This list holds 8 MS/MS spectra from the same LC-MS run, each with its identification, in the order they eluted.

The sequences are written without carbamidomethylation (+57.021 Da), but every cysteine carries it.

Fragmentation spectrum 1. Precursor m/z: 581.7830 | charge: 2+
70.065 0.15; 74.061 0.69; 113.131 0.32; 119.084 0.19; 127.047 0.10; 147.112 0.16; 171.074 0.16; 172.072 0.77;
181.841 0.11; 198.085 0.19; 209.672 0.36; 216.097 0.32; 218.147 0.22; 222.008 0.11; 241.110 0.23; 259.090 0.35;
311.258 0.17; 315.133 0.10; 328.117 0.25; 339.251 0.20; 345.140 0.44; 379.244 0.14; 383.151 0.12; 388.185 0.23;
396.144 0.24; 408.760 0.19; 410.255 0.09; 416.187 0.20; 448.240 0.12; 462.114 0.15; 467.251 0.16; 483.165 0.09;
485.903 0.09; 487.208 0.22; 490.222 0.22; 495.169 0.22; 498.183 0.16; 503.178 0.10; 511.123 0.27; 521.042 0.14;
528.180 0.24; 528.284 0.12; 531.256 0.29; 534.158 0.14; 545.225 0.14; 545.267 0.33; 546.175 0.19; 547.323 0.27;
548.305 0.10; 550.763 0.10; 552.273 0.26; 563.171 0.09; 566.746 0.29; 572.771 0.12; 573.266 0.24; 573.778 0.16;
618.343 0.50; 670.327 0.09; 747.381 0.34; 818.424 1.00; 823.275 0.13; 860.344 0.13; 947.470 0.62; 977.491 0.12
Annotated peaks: a1 (74.061), y1 (147.112), b2-H2O (198.085), b2 (216.097), y2 (218.147), b3-NH3 (328.117), b3 (345.140), y4 (448.240), y10++ (531.256), b5 (545.225), prec-H2O++ (572.771), prec-NH3++ (573.266), y6 (618.343), y7 (747.381), y8 (818.424), y9 (947.470)
Rank 1: TNEAEAVETAK (99%)
Share of listed intensity explained: 38%
Protein: E2 ubiquitin-conjugating enzyme (L484_004811, W9RHZ4)
Order taken from the database: A6-V7, E8-T9

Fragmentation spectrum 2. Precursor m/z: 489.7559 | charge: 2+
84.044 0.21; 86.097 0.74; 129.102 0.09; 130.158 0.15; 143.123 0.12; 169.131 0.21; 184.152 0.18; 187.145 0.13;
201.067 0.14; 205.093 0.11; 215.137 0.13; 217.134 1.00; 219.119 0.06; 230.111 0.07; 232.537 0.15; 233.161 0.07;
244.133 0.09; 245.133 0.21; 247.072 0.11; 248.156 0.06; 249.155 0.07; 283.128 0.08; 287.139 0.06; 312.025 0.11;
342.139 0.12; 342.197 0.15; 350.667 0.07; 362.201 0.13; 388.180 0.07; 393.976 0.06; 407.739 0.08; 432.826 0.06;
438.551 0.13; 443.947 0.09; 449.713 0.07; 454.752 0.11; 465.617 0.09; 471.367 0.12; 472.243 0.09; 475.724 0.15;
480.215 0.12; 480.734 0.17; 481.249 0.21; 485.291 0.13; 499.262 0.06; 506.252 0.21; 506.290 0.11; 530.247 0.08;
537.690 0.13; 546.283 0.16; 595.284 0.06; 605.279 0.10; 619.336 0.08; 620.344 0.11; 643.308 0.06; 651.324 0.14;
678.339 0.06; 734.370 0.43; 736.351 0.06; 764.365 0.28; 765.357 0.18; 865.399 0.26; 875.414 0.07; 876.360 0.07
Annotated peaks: E-H2O immonium (84.044), L/I immonium (86.097), a2 (187.145), b2 (215.137), y2-NH3 (287.139), y4 (546.283), y6 (764.365), y7 (865.399)
Rank 1: LTSMIEER (85%)
Share of listed intensity explained: 21%
Protein: RNA-binding protein 25 (L484_027789, W9RKZ1)
Order taken from the database: S3-M4, I5-R8

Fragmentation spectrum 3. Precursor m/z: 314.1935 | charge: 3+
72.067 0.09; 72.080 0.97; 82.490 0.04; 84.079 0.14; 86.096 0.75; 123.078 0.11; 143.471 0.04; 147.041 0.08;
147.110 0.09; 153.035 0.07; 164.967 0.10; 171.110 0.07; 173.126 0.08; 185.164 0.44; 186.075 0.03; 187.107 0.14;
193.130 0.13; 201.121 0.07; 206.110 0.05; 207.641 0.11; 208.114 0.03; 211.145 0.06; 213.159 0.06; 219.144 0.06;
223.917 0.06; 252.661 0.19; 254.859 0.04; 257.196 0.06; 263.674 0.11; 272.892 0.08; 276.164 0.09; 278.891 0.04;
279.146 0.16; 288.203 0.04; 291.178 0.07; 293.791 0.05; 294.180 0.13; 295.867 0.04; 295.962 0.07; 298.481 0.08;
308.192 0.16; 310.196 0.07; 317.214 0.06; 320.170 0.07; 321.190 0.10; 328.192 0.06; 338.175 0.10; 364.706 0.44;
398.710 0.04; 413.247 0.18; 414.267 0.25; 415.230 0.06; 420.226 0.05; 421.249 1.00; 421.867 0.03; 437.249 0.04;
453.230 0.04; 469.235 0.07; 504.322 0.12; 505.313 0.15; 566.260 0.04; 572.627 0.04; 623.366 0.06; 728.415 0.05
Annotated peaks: V immonium (72.080), K-NH3 immonium (84.079), L/I immonium (86.096), y1 (147.110), int. LS-CO (173.126), a2 (185.164), int. LS (201.121), int. PI (211.145), b2 (213.159), y4++ (252.661), y2 (294.180), prec-H2O+++ (308.192), y5++ (321.190), y6++ (364.706), y7++ (421.249), b4 (437.249), y4 (504.322), y6 (728.415)
Rank 1: VLSHPIFK (99%)
Share of listed intensity explained: 58%
Protein: Mitochondrial import inner membrane translocase subunit TIM44 (L484_005019, W9RRU8)
Order taken from the database: P5-I6

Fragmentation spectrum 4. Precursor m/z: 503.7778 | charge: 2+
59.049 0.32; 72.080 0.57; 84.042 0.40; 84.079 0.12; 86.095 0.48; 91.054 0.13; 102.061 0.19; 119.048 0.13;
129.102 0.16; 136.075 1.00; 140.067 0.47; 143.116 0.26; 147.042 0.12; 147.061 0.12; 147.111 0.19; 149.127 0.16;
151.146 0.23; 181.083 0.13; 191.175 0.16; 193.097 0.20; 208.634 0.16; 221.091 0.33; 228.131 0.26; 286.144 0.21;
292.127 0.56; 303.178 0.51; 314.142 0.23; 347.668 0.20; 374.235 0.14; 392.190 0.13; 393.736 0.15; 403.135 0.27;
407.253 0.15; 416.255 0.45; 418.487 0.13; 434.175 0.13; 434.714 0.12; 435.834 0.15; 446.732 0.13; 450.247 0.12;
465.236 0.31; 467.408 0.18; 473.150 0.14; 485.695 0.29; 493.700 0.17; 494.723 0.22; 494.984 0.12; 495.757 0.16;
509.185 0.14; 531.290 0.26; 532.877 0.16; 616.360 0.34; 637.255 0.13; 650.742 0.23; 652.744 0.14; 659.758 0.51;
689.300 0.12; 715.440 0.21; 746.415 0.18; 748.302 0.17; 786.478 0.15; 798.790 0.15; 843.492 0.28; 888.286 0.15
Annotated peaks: V immonium (72.080), K-NH3 immonium (84.079), L/I immonium (86.095), y1-H2O (129.102), Y immonium (136.075), y1 (147.111), a2 (193.097), b2 (221.091), int. GAV (228.131), b3 (292.127), y3 (374.235), y7++ (393.736), y5 (616.360), y6 (715.440), b7 (746.415), y7 (786.478), y8 (843.492)
Rank 1: YGAVELLNK (90%)
Share of listed intensity explained: 36%
Order taken from the database: E5-L6

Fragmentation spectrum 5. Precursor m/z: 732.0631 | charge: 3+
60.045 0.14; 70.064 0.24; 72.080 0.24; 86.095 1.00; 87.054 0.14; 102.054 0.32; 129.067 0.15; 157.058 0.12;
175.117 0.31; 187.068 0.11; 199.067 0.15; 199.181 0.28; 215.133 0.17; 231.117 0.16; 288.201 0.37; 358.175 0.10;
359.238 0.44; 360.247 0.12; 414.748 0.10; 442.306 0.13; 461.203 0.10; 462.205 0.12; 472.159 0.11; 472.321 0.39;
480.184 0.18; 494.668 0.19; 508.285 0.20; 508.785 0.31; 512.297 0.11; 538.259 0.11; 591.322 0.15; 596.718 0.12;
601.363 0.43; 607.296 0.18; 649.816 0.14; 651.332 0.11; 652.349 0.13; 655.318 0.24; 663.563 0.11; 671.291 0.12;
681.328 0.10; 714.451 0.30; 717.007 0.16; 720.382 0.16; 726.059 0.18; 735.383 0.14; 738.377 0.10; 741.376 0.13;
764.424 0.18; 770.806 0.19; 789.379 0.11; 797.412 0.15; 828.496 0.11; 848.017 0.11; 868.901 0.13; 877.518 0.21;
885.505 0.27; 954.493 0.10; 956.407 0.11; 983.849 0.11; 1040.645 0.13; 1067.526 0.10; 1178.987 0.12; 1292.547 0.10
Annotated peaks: S immonium (60.045), L/I immonium (86.095), N immonium (87.054), E immonium (102.054), y1 (175.117), a2 (199.181), y2 (288.201), y3 (359.238), y7++ (414.748), y4 (472.321), y5 (601.363), y11-NH3++ (607.296), y6 (714.451), prec-H2O+++ (726.059), b7 (764.424), b15++ (797.412), y7 (828.496), b8 (877.518), y8 (885.505)
Rank 1: LITIHDAISSEEGNLELALR (99%)
Share of listed intensity explained: 46%
Order taken from the database: L1-A7, S9-E12

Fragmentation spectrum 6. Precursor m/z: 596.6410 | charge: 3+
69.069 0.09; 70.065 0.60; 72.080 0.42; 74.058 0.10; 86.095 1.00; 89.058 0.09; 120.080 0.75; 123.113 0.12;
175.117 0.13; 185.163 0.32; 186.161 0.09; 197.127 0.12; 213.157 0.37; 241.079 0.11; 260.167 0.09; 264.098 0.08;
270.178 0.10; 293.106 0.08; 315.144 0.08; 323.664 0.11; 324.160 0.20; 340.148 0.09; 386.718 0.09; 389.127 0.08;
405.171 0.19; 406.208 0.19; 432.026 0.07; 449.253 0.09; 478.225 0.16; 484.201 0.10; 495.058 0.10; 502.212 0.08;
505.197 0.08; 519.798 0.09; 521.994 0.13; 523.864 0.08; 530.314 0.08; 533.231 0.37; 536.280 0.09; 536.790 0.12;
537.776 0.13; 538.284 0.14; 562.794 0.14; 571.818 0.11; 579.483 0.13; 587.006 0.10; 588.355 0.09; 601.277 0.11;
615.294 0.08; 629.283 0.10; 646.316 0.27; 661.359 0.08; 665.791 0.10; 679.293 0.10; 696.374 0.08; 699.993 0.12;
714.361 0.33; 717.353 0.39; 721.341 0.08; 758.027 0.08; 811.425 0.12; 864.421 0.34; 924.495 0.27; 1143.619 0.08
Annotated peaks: P immonium (70.065), V immonium (72.080), L/I immonium (86.095), F immonium (120.080), y1 (175.117), a2 (185.163), b2 (213.157), b3 (270.178), y5-NH3++ (315.144), y5++ (323.664), int. GSED (389.127), y3 (405.171), y4 (533.231), y9++ (537.776), b6 (601.277), y5-NH3 (629.283), y5 (646.316), b7 (714.361), y6 (717.353), b8 (811.425), y7 (864.421), b9 (924.495)
Rank 1: VLGSEDLPIFALQDDR (90%)
Share of listed intensity explained: 61%
Protein: Poly(RC)-binding protein 1 (L484_024555, W9RHP7)
Order taken from the database: V1-L2, S4-D6

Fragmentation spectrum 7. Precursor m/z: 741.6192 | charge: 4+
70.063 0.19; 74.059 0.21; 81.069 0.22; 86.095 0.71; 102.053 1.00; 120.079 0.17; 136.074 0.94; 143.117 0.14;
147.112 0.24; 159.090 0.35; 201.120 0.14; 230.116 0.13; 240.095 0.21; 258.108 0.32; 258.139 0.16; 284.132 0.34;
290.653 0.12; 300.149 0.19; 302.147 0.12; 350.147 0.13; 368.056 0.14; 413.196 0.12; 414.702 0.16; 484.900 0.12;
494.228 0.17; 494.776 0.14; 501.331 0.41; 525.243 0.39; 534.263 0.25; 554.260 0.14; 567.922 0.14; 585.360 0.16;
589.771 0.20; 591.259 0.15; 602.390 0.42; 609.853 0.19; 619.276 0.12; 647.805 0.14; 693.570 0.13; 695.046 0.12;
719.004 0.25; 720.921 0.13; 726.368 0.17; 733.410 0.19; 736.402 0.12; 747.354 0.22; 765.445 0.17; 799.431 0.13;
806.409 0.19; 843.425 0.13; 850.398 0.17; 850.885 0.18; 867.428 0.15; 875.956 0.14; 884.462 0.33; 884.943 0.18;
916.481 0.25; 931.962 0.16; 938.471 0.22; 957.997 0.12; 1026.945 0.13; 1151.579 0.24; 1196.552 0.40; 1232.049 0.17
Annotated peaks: P immonium (70.063), y1++ (74.059), L/I immonium (86.095), E immonium (102.053), F immonium (120.079), Y immonium (136.074), y1 (147.112), W immonium (159.090), int. EQ-H2O (240.095), int. EQ (258.108), y2-NH3 (258.139), int. WY (350.147), y4 (501.331), b10-H2O++ (525.243), b10++ (534.263), y5-NH3 (585.360), b11-H2O++ (589.771), y5 (602.390), y6 (765.445), b15++ (850.398), b8 (867.428), y14++ (884.462), b9 (938.471), b18-NH3++ (1026.945), y9 (1151.579), b11 (1196.552), b21++ (1232.049)
Rank 1: IFSHPDVAAEEPWYGIEQEYTLLQK (90%)
Share of listed intensity explained: 59%
Protein: Glutamine synthetase (L484_004957, W9SA98)
Order taken from the database: I1-A8, P12-G15, E17-E19, L22-Q24

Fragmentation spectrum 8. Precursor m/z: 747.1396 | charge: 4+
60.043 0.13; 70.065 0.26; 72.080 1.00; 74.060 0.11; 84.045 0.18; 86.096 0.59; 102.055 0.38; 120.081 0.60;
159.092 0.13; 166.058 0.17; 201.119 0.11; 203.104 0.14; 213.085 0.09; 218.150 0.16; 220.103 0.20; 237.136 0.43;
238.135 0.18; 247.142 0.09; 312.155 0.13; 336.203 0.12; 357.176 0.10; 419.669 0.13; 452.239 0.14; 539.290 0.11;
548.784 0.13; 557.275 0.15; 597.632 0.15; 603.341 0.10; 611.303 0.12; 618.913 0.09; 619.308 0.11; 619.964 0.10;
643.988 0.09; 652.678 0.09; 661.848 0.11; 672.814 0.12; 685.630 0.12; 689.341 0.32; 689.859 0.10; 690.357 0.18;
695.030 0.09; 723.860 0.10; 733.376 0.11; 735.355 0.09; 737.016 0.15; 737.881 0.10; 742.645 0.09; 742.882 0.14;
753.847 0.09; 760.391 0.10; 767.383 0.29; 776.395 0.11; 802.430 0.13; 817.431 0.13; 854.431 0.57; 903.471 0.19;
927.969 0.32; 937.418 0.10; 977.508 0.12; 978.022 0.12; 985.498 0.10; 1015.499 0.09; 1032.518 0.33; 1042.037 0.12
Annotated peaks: S immonium (60.043), V immonium (72.080), y1++ (74.060), E-H2O immonium (84.045), L/I immonium (86.096), E immonium (102.055), F immonium (120.081), y2 (218.150), b2 (237.136), int. FV (247.142), b3 (336.203), int. LEN (357.176), y8++ (452.239), b11++ (603.341), y6 (689.341), b20+++ (695.030), b14-H2O++ (723.860), prec-H2O++++ (742.645), prec-NH3++++ (742.882), b15-H2O++ (767.383), b15++ (776.395), y7 (802.430), b17++ (854.431), y8 (903.471), b18++ (927.969), b19++ (977.508), y9-NH3 (1015.499), y9 (1032.518), b20++ (1042.037)
Rank 1: VHVLTDGRDVLDGSSVGFVETLENDLAK (90%)
Share of listed intensity explained: 62%
Protein: 2,3-bisphosphoglycerate-independent phosphoglycerate mutase (L484_022764, W9SCE4)
Order taken from the database: V1-H2, L4-L11, D12-S15, V16-G17, E23-L26

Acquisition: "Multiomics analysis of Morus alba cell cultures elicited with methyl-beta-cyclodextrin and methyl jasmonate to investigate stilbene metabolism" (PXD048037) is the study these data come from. In terms of species, the sample is from Morus alba. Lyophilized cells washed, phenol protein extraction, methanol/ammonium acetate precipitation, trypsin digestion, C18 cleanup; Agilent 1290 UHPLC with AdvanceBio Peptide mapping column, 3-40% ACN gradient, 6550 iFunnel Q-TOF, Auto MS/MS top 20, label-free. Sample details: material: suspension culture cells; extract: total protein, phenol extraction, tryptic digest. Proteins were cut into peptides with trypsin. Tandem mass spectra were obtained on 6550 iFunnel Q-TOF LC/MS by means of CID fragmentation.